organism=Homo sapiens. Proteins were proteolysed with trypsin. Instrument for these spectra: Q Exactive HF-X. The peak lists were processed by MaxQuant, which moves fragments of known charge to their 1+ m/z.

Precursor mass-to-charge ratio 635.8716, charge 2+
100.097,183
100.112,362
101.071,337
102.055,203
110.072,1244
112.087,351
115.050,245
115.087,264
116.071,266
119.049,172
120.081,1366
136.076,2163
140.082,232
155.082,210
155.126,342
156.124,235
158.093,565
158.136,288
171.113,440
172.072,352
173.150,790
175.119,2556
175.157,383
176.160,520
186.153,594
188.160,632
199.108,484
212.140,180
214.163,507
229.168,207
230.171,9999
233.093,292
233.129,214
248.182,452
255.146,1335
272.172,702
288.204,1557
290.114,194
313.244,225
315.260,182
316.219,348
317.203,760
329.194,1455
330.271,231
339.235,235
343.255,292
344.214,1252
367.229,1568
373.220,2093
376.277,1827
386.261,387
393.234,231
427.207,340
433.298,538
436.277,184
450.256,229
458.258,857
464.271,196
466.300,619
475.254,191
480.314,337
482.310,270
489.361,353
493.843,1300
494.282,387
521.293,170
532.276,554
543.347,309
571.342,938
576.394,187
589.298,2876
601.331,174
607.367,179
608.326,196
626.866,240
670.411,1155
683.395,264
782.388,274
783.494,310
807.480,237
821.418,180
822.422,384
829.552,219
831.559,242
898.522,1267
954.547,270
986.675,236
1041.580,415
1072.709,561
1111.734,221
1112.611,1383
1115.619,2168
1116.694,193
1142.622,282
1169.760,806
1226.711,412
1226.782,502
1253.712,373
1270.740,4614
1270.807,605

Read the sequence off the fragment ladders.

From precursor m/z 635.8716 and charge 2+, the neutral mass comes to 1269.729 Da.

The y ions, taken from the C-terminus, build up from water plus a proton (19.018):
y1 175.119: +156.101 = R
y2 272.172: +97.053 = P
y3 373.220: +101.048 = T
y5 601.331: +228.111 = a gap that fits D + L/I, or E + V, or M + P (order open)
MH+ minus the last y ion: 669.40 = an unassigned stretch

From a start of one proton (1.007), the b ions read from the N-terminal end:
b1 344.214: +343.207 = N with the terminal +229.16
b2 458.258: +114.044 = N
b3 571.342: +113.084 = L/I
b4 670.411: +99.069 = V
b5 783.494: +113.083 = L/I
b6 898.522: +115.028 = D
From the end of the b ladder to the whole peptide (MH+, less water): 354.20 = an unassigned stretch

Matched to [+229.1629]-NNLVIDTPR, 1269.724 Da calc. These steps cannot tell L from I.

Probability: 99%
Ions assigned:
  112.087 imm. R-NH3
  158.093 y1-NH3
  175.119 y1
  230.171 whole tag
  255.146 y2-NH3
  272.172 y2
  316.219 a1
  344.214 b1
  373.220 y3
  458.258 b2
  464.271 y8^2
  543.347 a3
  571.342 b3
  601.331 y5
  626.866 precursor-H2O^2
  670.411 b4
  783.494 b5
  898.522 b6
  1270.740 precursor